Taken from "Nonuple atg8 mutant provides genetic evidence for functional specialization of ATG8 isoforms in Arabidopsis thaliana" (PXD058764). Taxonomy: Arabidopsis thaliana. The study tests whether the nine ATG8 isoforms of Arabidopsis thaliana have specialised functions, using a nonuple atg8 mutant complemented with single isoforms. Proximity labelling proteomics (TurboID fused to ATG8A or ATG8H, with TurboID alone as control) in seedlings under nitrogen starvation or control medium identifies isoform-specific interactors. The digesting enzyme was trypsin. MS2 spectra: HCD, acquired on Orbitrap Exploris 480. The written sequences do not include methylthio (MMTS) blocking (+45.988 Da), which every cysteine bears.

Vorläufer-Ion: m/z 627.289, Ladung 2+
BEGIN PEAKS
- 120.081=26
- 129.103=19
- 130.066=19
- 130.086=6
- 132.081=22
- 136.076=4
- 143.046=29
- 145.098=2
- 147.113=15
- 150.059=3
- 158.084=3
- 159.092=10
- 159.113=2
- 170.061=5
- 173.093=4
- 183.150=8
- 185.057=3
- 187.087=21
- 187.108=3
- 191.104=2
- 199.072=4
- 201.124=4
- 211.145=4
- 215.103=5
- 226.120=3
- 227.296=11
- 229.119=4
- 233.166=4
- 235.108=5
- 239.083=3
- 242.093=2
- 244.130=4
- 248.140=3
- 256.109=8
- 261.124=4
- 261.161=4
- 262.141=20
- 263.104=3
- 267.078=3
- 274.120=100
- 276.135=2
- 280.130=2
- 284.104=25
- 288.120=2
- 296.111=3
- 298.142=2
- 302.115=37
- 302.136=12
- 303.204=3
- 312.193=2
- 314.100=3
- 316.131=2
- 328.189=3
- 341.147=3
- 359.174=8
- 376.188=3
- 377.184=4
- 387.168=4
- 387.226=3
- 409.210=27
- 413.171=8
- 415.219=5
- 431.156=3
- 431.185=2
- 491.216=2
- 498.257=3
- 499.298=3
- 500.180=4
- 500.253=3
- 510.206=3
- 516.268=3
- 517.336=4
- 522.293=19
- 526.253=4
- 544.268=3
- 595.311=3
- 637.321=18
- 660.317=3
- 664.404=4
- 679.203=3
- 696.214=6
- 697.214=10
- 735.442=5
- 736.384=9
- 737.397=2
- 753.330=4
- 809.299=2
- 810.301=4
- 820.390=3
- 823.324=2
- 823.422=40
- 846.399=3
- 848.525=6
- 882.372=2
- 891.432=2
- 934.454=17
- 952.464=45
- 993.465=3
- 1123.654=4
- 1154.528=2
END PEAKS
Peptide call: DWESVDLFDK, very high
Cleavages seen: 8 of 9
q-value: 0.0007
Residues the ladder does not order: D1-W2
Identified fragments: 120.081: immonium F | 129.103: y1-H2O+ | 130.086: y1-NH3+ | 147.113: y1+ | 159.092: immonium W | 159.113: internal-SV-CO | 187.108: internal-SV | 201.124: internal-DL-CO | 215.103: internal-VD | 229.119: internal-DL | 233.166: internal-LF-CO | 235.108: internal-FD-CO | 244.130: y2-H2O+ | 261.161: internal-LF | 262.141: y2+ | 263.104: internal-FD | 274.120: a2+ | 284.104: b2-H2O+ | 302.115: b2+ | 302.136: internal-SVD | 316.131: internal-WE | 328.189: internal-VDL | 376.188: internal-DLF | 409.210: y3+ | 415.219: internal-SVDL | 431.156: b3+ | 491.216: internal-DLFD | 500.180: b4-H2O+ | 522.293: y4+ | 637.321: y5+ | 736.384: y6+ | 823.422: y7+ | 934.454: y8-H2O+ | 952.464: y8+